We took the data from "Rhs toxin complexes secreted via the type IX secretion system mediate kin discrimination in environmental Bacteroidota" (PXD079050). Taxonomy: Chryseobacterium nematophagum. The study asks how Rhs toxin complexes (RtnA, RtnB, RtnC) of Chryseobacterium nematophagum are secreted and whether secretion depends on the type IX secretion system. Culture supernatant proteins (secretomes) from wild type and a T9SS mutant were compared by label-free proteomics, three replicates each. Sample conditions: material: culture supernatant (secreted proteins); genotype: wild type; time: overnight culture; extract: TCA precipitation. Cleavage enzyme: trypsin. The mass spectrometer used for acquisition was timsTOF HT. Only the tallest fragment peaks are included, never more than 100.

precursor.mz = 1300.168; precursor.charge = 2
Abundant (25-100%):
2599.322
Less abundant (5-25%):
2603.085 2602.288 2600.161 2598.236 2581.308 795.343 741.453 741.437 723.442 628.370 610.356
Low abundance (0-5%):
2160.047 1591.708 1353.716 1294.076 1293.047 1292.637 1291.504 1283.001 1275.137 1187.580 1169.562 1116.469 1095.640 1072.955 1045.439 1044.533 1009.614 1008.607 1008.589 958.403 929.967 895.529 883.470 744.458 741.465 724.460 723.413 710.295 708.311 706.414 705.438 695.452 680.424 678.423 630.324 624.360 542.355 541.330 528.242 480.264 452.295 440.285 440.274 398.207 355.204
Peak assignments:
* 708.311 = y6
* 795.343 = y7 +S
* 958.403 = y8 +Y
* 1045.439 = y9 +S
* 1116.469 = y10 +A
* 1591.708 = y14
* 2160.047 = y20
* 440.285 = b4
* 541.330 = b5 +T
* 628.370 = b6 +S
* 741.453 = b7 +I
* 895.529 = b9 +PG
* 1008.607 = b10 +L
* 1095.640 = b11 +S
* 610.356 = b6-H2O
* 723.442 = b7-H2O
* 1353.716 = b13-NH3
* 2599.322 = p
* 630.324 = internal PGLSFQ
* 1009.614 = b10 iso1
Ranking:
1. IINVTSIPGLSFQLASYSSNNSMR [0.99]
Elemental formula: C113H183N31O37S; Theoretical neutral mass: 2598.3112 Da; Matched intensity: 64%; Precursor neutral mass: 2598.321 Da